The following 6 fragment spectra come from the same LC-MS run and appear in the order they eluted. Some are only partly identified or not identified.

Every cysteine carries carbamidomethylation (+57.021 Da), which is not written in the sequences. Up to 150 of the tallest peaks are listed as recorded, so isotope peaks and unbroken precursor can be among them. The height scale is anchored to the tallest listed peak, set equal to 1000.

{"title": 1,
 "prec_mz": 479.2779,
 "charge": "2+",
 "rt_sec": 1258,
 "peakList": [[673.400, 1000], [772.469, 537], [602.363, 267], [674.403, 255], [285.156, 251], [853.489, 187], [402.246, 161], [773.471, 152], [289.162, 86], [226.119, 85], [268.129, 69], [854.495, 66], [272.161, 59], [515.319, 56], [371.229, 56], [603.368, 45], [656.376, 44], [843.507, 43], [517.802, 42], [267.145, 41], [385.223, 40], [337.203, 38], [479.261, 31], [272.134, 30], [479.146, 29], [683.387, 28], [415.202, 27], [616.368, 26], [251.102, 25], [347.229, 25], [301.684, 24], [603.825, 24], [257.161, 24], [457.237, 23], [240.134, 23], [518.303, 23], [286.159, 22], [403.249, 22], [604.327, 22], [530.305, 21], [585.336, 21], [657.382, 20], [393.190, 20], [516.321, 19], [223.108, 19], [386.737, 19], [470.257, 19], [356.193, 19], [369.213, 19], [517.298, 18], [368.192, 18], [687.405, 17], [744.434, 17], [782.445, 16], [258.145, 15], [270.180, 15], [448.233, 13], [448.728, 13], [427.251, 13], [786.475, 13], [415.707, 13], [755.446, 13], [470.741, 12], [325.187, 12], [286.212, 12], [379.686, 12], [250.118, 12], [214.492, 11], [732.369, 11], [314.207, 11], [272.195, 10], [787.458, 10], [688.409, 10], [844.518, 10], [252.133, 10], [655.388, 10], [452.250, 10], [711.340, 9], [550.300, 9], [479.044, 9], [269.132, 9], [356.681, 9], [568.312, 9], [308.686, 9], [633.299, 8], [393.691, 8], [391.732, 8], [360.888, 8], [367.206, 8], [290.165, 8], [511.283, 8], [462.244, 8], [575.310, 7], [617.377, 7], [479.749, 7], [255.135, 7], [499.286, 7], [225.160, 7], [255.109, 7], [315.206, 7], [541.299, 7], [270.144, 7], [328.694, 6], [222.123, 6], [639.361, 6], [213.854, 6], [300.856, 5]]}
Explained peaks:
y5	673.40
y4	602.36
y5 13C	674.40
b3	285.16
y2	289.16
b3-NH3	268.13
y4 13C	603.37
y5-NH3	656.38
y7	843.51
b3-H2O	267.15
y5 2+	337.20
y2-NH3	272.13
y4 2+	301.68
a3	257.16
b3 13C	286.16
y4-NH3	585.34
y5-NH3 13C	657.38
b4	356.19
y6	744.43
internal LK(lac)-CO	286.21
internal LK(lac)	314.21
b5-NH3	452.25
b3-NH3 13C	269.13
y2 13C	290.17
internal ALK(lac)N	499.29
y5-NH3 2+	328.69
Top candidate: NVAALK(lac)NR [moderate]; or NVAAK(lac)LNR [very weak]
Measured neutral mass: 956.541 Da

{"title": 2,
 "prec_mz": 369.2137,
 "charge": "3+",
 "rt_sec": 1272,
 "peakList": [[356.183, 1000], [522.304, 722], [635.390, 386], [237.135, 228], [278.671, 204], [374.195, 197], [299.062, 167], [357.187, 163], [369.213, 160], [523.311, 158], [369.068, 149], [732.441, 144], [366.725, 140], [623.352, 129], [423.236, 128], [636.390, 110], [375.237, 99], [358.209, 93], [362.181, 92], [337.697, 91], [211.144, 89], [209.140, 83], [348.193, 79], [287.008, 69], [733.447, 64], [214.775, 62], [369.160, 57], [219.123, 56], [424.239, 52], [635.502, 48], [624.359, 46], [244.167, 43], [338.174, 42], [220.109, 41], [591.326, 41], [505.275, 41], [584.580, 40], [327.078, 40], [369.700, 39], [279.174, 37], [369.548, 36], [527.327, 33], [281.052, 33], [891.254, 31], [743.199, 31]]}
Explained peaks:
b3-H2O	356.18
y3	522.30
y4	635.39
b2	237.14
b3	374.20
b3-H2O 13C	357.19
p 3+	369.21
y3 13C	523.31
y5	732.44
y5 2+	366.73
y4 13C	636.39
y2	375.24
y2-NH3	358.21
internal PL	211.14
a2	209.14
internal FK(lac)	348.19
y5 13C	733.45
b2-H2O	219.12
y3-NH3	505.28
p 3+ 13C	369.55
Top candidate: HVHPLFK(lac)R [strong]
Modified residues: lactylation on K7
Formula: C52H80N16O11
Error: +0.0 ppm
Intensity explained: 70%
Measured neutral mass: 1104.619 Da

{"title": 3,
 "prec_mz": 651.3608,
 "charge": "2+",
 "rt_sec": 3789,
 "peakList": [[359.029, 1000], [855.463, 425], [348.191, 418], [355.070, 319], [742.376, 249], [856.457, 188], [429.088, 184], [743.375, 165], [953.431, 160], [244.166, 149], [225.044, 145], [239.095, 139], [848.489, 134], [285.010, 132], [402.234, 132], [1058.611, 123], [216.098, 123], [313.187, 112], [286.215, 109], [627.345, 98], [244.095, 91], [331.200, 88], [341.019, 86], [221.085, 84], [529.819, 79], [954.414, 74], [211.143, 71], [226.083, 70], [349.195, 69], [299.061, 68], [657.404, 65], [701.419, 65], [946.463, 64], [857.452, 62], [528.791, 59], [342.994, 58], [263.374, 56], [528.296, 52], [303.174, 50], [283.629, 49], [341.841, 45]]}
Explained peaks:
y7	848.49
y4	402.23
y9	1058.61
a2	216.10
y3-H2O	313.19
b2	244.10
y3	331.20
y9 2+	529.82
b2-H2O	226.08
y6	701.42
Top candidate: NEPIFK(lac)VAPSK [strong]
Modified residues: lactylation on K6
Formula: C60H96N14O18
Error: +3.3 ppm
Intensity explained: 17%
Measured neutral mass: 1300.707 Da

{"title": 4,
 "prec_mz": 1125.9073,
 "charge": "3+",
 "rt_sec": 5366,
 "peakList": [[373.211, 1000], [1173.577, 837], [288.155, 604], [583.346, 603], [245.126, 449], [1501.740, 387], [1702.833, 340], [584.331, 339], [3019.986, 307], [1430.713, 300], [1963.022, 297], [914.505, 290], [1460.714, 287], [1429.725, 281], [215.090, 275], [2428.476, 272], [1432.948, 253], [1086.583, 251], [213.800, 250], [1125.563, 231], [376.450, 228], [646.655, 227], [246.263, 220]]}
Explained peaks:
y3	373.21
b2	288.16
y5	583.35
y8	914.51
b15	1460.71
y14	1429.73
y10	1086.58
Top candidate: SK(lac)VGGTKPAGGDFGEVLNSAANASATTTEPLPEK at M+2 [weak]
Measured neutral mass: 3374.700 Da (M+2 peak)

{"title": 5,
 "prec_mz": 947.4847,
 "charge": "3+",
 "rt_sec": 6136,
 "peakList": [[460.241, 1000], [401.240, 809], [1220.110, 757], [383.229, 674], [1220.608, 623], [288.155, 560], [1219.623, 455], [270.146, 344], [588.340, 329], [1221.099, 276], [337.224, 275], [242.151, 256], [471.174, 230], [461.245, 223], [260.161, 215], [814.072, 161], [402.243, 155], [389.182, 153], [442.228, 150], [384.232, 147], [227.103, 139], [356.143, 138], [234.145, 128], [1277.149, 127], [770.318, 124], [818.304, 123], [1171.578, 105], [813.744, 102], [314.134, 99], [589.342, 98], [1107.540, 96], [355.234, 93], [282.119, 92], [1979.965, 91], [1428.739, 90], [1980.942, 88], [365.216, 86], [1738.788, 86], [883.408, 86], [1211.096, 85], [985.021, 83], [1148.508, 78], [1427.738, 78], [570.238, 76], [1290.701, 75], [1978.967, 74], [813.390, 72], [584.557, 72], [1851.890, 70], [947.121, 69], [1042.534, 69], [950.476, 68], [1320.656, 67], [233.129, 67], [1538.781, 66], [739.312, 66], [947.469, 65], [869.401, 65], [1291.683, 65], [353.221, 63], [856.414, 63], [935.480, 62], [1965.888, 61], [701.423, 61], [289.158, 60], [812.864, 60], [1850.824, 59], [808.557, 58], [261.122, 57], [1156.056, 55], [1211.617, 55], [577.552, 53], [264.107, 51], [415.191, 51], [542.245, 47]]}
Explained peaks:
y4	460.24
b3	401.24
y21 2+	1220.11
b3-H2O	383.23
y21 2+ 13C	1220.61
b2	288.16
b2-H2O	270.15
y5	588.34
y21 2+ 13C2	1221.10
internal PEED	471.17
y4 13C	461.25
a2	260.16
y21 3+ 13C	814.07
b3 13C	402.24
y4-H2O	442.23
b3-H2O 13C	384.23
internal PE	227.10
y2	234.15
y20 2+	1171.58
y21 3+	813.74
internal PES	314.13
y5 13C	589.34
y12 13C	1428.74
y21-H2O 2+	1211.10
y17 2+	985.02
y12	1427.74
internal PEEDV	570.24
y11	1290.70
y18 2+	1042.53
y13-H2O	1538.78
y16 2+	935.48
y6	701.42
b2 13C	289.16
Top candidate: K(lac)SLPEEDVAEIQ(deam)HAEEFLIKPESK at M+1 [weak]
Measured neutral mass: 2839.432 Da (M+1 peak)

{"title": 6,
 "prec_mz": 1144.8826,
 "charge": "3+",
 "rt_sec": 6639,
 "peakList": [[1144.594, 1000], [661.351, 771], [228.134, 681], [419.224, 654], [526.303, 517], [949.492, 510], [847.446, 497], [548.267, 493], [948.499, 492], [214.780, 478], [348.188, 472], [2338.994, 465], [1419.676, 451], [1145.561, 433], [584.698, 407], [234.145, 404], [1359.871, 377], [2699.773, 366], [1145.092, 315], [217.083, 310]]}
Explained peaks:
y6	661.35
b2	228.13
y4	419.22
b5	526.30
y8	847.45
y5	548.27
y9	948.50
y3	348.19
y2	234.15
internal SE	217.08
Top candidate: NLAQVK(lac)CSSYSESSEAAQLEEVTSVLEANSK at M+2 [weak]
Measured neutral mass: 3431.626 Da (M+2 peak)

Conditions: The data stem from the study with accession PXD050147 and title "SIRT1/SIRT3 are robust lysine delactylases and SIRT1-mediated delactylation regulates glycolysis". organism=Homo sapiens. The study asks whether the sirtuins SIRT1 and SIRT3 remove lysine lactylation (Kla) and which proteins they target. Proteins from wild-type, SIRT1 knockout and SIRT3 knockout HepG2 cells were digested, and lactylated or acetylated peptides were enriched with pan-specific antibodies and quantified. Conditions of this sample: strain: HepG2; material: cells; health: hepatoblastoma; genotype: SIRT1 knockout; extract: lysine lactylation peptide enrichment (pan anti-Kla). The digestion used trypsin. Data were collected with HCD fragmentation on Q Exactive HF.